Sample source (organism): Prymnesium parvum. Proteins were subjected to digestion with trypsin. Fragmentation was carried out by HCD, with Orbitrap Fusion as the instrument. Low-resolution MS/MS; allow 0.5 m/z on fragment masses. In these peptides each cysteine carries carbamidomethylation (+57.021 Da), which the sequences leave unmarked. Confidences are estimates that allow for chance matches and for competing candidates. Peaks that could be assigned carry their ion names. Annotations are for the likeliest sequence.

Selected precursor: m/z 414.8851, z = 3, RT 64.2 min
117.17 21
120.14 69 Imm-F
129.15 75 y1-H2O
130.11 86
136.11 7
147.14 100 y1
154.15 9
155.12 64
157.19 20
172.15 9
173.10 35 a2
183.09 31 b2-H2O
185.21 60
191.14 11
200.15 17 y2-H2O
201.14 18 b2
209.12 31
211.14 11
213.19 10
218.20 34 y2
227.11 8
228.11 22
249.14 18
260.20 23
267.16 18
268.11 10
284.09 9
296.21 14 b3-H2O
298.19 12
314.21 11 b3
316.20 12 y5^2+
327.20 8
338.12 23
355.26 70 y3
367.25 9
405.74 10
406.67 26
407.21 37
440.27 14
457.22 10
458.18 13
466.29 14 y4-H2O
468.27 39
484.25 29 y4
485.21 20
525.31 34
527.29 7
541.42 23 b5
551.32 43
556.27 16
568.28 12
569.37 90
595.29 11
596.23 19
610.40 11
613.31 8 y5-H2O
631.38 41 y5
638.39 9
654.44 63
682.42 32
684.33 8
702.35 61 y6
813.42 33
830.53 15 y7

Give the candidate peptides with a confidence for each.
EALVQAFEHAK
Estimated probability: 99%
Alternatives: -